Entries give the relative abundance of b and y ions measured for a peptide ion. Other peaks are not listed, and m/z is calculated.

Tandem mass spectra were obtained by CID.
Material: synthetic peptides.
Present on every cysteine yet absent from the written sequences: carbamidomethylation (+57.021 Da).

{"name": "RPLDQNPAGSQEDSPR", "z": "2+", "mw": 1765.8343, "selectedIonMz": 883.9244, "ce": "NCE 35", "mass": [254.16, 272.17, 359.20, 367.25, 446.74, 474.23, 475.25, 482.27, 518.76, 579.26, 603.27, 610.33, 643.29, 647.31, 724.37, 731.33, 757.35, 805.87, 818.36, 821.43, 875.39, 892.46, 946.42, 949.48, 1036.52, 1043.48, 1157.52, 1164.58, 1285.58, 1293.62, 1400.60, 1408.65, 1495.68, 1513.69, 1592.73, 1610.74], "y": [2, 2, 51, 2, 1, 6, 2, 56, 1, 1, 1, 3, 1, 1, 11, 1, 1, 2, 3, 2, 100, 3, 1, 5, 2, 11, 5, 3, 46, 11, 4, 83, 4, 5, 1, 5], "label": ["b2", "y2", "y3", "b3", "b8^2+", "y4", "b9^2+", "b4", "b10^2+", "y11^2+", "y5", "b5", "y12^2+", "b12^2+", "b6", "y6", "y14^2+", "y15^2+", "y7", "b7", "y8", "b8", "y9", "b9", "b10", "y10", "y11", "b11", "y12", "b12", "y13", "b13", "b14", "y14", "b15", "y15"]}

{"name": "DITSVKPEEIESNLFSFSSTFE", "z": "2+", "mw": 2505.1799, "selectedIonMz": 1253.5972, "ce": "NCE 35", "mass": [396.18, 417.20, 483.21, 516.27, 570.24, 621.32, 644.36, 717.31, 741.41, 778.40, 804.34, 851.93, 870.46, 895.45, 951.41, 968.98, 995.97, 999.50, 1012.50, 1045.50, 1056.01, 1064.49, 1089.02, 1106.54, 1112.58, 1139.54, 1178.54, 1180.07, 1196.08, 1241.63, 1265.57, 1328.66, 1394.61, 1442.70, 1507.70, 1555.79, 1636.74, 1702.85, 1765.78, 1789.89, 1862.83, 1936.95, 1990.93], "y": [2, 1, 8, 9, 22, 12, 3, 17, 2, 8, 45, 4, 7, 8, 53, 6, 8, 16, 14, 8, 5, 23, 45, 42, 35, 32, 13, 25, 12, 14, 6, 15, 24, 28, 12, 72, 3, 100, 1, 29, 48, 51, 27], "label": ["y3", "b4", "y4", "b5", "y5", "b11^2+", "b6", "y6", "b7", "b14^2+", "y7", "b15^2+", "b8", "b16^2+", "y8", "b17^2+", "y17^2+", "b9", "b18^2+", "y18^2+", "b19^2+", "y9", "y19^2+", "b20^2+", "b10", "y20^2+", "y10", "b21^2+", "y21^2+", "b11", "y11", "b12", "y12", "b13", "y13", "b14", "y14", "b15", "y15", "b16", "y16", "b17", "y17"]}

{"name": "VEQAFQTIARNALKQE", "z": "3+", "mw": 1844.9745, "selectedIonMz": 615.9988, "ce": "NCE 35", "mass": [229.12, 259.15, 276.12, 357.18, 404.21, 428.21, 429.74, 465.26, 517.30, 521.80, 572.33, 572.81, 575.28, 588.34, 629.83, 636.36, 665.35, 702.38, 703.34, 709.89, 721.89, 745.41, 785.94, 804.39, 809.44, 849.97, 858.48, 873.96, 917.47, 929.52, 988.51, 1042.60, 1143.65, 1144.61, 1258.65, 1271.71, 1329.69, 1442.78, 1570.87], "y": [12, 1, 2, 7, 2, 4, 3, 4, 9, 3, 7, 9, 3, 3, 3, 7, 8, 5, 2, 20, 4, 32, 2, 1, 100, 6, 1, 18, 1, 1, 1, 1, 1, 1, 1, 1, 1, 1, 1], "label": ["b2", "y4^2+", "y2", "b3", "y3", "b4", "y7^2+", "y8^2+", "y4", "y9^2+", "y10^2+", "b10^2+", "b5", "y5", "b11^2+", "y11^2+", "b12^2+", "y6", "b6", "y12^2+", "b13^2+", "y13^2+", "b14^2+", "b7", "y14^2+", "b15^2+", "y7", "y15^2+", "b8", "y8", "b9", "y9", "y10", "b10", "b11", "y11", "b12", "b13", "b14"]}

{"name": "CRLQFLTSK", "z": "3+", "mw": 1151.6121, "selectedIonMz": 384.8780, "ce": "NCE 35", "mass": [147.11, 159.07, 168.10, 215.62, 224.64, 234.14, 279.64, 298.18, 317.14, 335.19, 353.18, 362.21, 409.72, 418.75, 430.22, 448.28, 460.24, 496.80, 503.76, 558.28, 595.34, 705.35, 723.40, 818.43, 836.49], "y": [6, 2, 1, 9, 38, 6, 93, 27, 15, 100, 48, 5, 31, 10, 23, 69, 5, 1, 2, 38, 81, 25, 1, 1, 1], "label": ["y1", "b2^2+", "y3^2+", "b3^2+", "y4^2+", "y2", "b4^2+", "y5^2+", "b2", "y3", "b5^2+", "y6^2+", "b6^2+", "y7^2+", "b3", "y4", "b7^2+", "y8^2+", "b8^2+", "b4", "y5", "b5", "y6", "b6", "y7"]}

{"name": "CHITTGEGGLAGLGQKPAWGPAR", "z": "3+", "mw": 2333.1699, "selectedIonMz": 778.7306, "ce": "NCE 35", "mass": [246.16, 256.62, 298.10, 307.14, 329.18, 343.21, 400.17, 400.23, 411.18, 428.68, 441.75, 457.20, 512.23, 549.26, 586.31, 590.83, 613.28, 619.34, 634.31, 654.86, 657.35, 662.82, 670.30, 711.40, 726.85, 754.40, 768.43, 790.90, 799.34, 832.95, 839.42, 856.36, 861.46, 874.94, 882.49, 911.98, 913.38, 962.51, 967.98, 996.49, 1010.55, 1019.05, 1026.47, 1067.57, 1080.54, 1087.58, 1097.50, 1154.53, 1180.66, 1237.68, 1267.61, 1308.72, 1324.63, 1452.69, 1535.84], "y": [1, 1, 18, 1, 1, 1, 3, 3, 13, 2, 1, 1, 4, 2, 4, 3, 5, 6, 2, 8, 5, 1, 4, 10, 61, 41, 27, 1, 3, 7, 3, 2, 31, 1, 3, 25, 18, 100, 3, 3, 13, 70, 5, 10, 5, 1, 10, 3, 1, 3, 1, 1, 1, 2, 1], "label": ["y2", "b4^2+", "b2", "b5^2+", "y6^2+", "y3", "b7^2+", "y4", "b3", "b8^2+", "y8^2+", "b9^2+", "b4", "b11^2+", "y5", "y11^2+", "b5", "y12^2+", "b13^2+", "y13^2+", "y6", "b14^2+", "b6", "y14^2+", "b15^2+", "y7", "y16^2+", "b16^2+", "b7", "y17^2+", "b17^2+", "b8", "y18^2+", "b18^2+", "y8", "y19^2+", "b9", "y20^2+", "b19^2+", "b20^2+", "y9", "y21^2+", "b10", "y10", "b22^2+", "y22^2+", "b11", "b12", "y11", "y12", "b13", "y13", "b14", "b15", "y16"]}

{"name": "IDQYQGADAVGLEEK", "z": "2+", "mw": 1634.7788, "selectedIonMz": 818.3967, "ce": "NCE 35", "mass": [229.12, 276.16, 357.18, 373.21, 405.20, 518.28, 520.24, 558.78, 575.30, 640.31, 648.30, 674.37, 704.34, 705.32, 745.41, 761.85, 776.36, 860.44, 891.38, 931.47, 962.42, 988.49, 1061.49, 1116.55, 1118.51, 1231.60, 1279.62, 1360.64, 1407.68, 1489.68, 1522.70], "y": [1, 5, 13, 1, 16, 5, 14, 1, 90, 1, 31, 21, 26, 6, 21, 7, 10, 35, 14, 16, 9, 100, 45, 32, 5, 19, 25, 9, 1, 4, 1], "label": ["b2", "y2", "b3", "y7^2+", "y3", "y4", "b4", "y11^2+", "y5", "y12^2+", "b5", "y6", "y13^2+", "b6", "y7", "y14^2+", "b7", "y8", "b8", "y9", "b9", "y10", "b10", "y11", "b11", "b12", "y12", "b13", "y13", "b14", "y14"]}

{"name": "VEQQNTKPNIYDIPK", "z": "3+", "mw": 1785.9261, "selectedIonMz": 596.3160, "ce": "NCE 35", "mass": [229.12, 244.17, 318.17, 357.18, 357.25, 414.71, 431.74, 463.24, 472.28, 480.26, 485.24, 520.26, 544.31, 599.28, 635.34, 651.86, 658.34, 700.33, 715.85, 715.89, 748.42, 772.39, 779.91, 820.92, 828.42, 844.44, 862.47, 925.47, 959.52, 1039.52, 1087.61, 1152.60, 1188.66, 1302.71, 1315.66, 1430.69, 1430.76], "y": [12, 4, 1, 11, 11, 1, 1, 1, 2, 21, 3, 44, 14, 1, 5, 25, 1, 5, 38, 38, 2, 20, 100, 1, 5, 19, 2, 1, 11, 1, 1, 1, 1, 1, 1, 1, 1], "label": ["b2", "y2", "y5^2+", "b3", "y3", "b7^2+", "y7^2+", "b8^2+", "y4", "y8^2+", "b4", "b9^2+", "y9^2+", "b5", "y5", "y11^2+", "b11^2+", "b6", "b12^2+", "y12^2+", "y6", "b13^2+", "y13^2+", "b14^2+", "b7", "y14^2+", "y7", "b8", "y8", "b9", "y9", "b10", "y10", "y11", "b11", "b12", "y12"]}

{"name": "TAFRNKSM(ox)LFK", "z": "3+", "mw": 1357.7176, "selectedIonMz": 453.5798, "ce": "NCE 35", "mass": [147.11, 173.09, 204.14, 238.63, 277.65, 294.18, 320.16, 321.17, 359.70, 385.22, 403.22, 407.27, 442.24, 476.26, 476.74, 520.29, 533.28, 554.30, 590.30, 593.82, 606.81, 629.34, 641.33, 718.40, 769.43, 805.43, 883.47, 952.47], "y": [5, 14, 1, 1, 1, 4, 1, 4, 7, 6, 8, 5, 13, 4, 4, 10, 7, 8, 5, 100, 15, 17, 12, 7, 1, 1, 1, 1], "label": ["y1", "b2", "y3^2+", "b4^2+", "y4^2+", "y2", "b3", "y5^2+", "b6^2+", "y6^2+", "b7^2+", "y3", "y7^2+", "b4", "b8^2+", "y8^2+", "b9^2+", "y4", "b5", "y9^2+", "b10^2+", "y10^2+", "y5", "b6", "y6", "b7", "y7", "b8"]}

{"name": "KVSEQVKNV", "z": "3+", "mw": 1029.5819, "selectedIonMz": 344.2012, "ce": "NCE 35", "mass": [118.09, 158.10, 222.63, 228.17, 230.15, 232.13, 286.66, 294.18, 315.20, 336.19, 358.70, 360.22, 400.24, 402.22, 444.25, 451.75, 457.26, 459.29, 572.30, 587.35, 671.37, 799.47], "y": [2, 1, 3, 4, 4, 1, 43, 11, 6, 35, 1, 43, 16, 3, 16, 2, 100, 51, 17, 1, 1, 2], "label": ["y1", "b3^2+", "b4^2+", "b2", "y4^2+", "y2", "b5^2+", "y5^2+", "b3", "b6^2+", "y6^2+", "y3", "b7^2+", "y7^2+", "b4", "y8^2+", "b8^2+", "y4", "b5", "y5", "b6", "b7"]}